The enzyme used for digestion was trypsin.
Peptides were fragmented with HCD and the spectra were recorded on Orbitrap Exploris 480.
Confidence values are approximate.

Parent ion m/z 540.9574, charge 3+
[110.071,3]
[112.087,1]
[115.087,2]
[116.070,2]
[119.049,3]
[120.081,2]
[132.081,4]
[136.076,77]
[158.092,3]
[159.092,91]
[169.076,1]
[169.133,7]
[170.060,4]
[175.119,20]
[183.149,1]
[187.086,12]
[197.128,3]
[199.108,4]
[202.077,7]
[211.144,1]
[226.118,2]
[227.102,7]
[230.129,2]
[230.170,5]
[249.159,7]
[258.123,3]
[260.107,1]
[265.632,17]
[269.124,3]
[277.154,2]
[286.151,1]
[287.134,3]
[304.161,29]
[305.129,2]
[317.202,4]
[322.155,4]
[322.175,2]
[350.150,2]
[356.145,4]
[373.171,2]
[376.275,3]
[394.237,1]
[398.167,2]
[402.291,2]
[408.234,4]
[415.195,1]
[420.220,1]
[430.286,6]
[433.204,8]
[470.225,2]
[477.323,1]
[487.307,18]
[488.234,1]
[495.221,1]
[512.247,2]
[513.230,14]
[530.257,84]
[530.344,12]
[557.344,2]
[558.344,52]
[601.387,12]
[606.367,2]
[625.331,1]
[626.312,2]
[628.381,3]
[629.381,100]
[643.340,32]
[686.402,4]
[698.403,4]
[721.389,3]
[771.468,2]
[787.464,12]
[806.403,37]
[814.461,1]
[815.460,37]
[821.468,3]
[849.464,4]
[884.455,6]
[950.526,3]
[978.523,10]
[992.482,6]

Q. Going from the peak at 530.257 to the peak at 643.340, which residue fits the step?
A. Gap 113.083: leucine or isoleucine (L/I), residue mass 113.084.

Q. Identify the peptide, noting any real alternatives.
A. [TMT6plex]-SLGAAWYLPEER
ID confidence: secure

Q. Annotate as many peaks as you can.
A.
mz,ion
629.381,b5
159.092,imm. W
530.257,y4
136.076,imm. Y
558.344,b4
815.460,b6
806.403,y6
643.340,y5
304.161,y2
175.119,y1
487.307,b3
265.632,y4²⁺
513.230,y4-NH3
787.464,a6
601.387,a5
978.523,b7
433.204,y3
227.102,int(PE)
249.159,int(YL-CO)
992.482,y7
430.286,b2
230.170,whole tag
317.202,b1
322.155,int(WY-CO)
356.145,int(PEE)
199.108,int(PE-CO)
287.134,y2-NH3
258.123,int(AW)
158.092,y1-NH3
950.526,a7
626.312,y5-NH3
350.150,int(WY)
402.291,a2
277.154,int(YL)
230.129,int(AW-CO)
512.247,y4-H2O
322.175,y5²⁺
112.087,imm. R-NH3
625.331,y5-H2O
286.151,y2-H2O
183.149,int(LP-CO)
488.234,y7-NH3²⁺
415.195,y3-H2O
211.144,int(LP)

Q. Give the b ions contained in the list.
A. b1, b2, b3, b4, b5, b6 and b7.

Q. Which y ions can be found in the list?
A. y1, y2, y3, y4, y5, y6 and y7.

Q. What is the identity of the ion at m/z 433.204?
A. The signal at m/z 433.204 corresponds to y3, namely the last 3 residues (EER), charge 1+.

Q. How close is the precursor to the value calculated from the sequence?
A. theoretical_mz=540.9576; error=-0.4 ppm.